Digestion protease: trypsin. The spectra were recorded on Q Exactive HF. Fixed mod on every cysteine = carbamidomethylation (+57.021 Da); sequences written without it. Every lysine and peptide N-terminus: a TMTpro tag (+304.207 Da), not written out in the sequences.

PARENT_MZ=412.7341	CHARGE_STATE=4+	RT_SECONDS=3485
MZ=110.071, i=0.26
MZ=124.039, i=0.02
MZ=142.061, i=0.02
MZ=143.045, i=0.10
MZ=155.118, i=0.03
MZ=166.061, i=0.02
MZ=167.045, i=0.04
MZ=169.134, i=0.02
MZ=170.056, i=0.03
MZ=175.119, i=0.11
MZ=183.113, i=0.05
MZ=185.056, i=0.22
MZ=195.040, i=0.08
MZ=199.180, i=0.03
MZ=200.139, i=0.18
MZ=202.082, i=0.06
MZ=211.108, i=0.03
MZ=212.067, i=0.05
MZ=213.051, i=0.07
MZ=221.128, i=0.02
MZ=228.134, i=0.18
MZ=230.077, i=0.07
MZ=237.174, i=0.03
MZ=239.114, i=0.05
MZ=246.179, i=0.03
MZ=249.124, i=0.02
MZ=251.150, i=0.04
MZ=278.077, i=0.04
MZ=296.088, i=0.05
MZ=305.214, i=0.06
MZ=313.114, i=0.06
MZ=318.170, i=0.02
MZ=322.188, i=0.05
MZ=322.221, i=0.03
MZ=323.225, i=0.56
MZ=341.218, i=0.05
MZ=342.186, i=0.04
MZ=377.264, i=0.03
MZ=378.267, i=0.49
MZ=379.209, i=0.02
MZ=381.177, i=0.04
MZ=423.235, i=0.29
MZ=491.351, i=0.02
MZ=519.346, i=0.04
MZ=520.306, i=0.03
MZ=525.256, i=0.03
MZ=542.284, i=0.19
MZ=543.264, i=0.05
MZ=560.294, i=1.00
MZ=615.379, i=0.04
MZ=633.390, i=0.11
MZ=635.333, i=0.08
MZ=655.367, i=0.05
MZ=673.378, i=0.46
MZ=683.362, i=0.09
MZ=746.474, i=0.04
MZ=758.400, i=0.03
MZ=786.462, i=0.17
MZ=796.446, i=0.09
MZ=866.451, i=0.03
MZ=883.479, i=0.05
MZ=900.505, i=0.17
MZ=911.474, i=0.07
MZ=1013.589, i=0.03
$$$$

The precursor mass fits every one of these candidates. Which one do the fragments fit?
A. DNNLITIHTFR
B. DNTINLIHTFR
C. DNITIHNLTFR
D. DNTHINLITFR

It is B, DNTINLIHTFR. Per candidate, the matched b and y ions number 5 for A, 9 for B, 4 for C and 5 for D.

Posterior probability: 99%
Marked peaks: y1 at 175.12, y2 at 322.19, y3 at 423.24, y4 at 560.29, y5 at 673.38, y6 at 786.46, y7 at 900.51, y8 at 1013.59, b3 at 635.33, y4-H2O at 542.28, y4-NH3 at 543.26, y5-H2O at 655.37, y7-NH3 at 883.48, internal IN-CO at 200.14, internal TF-CO at 221.13, internal IN at 228.13, internal HT at 239.11, internal TF at 249.12, internal IH at 251.15, internal INL at 341.22, imm. H at 110.07, intact tag at 305.21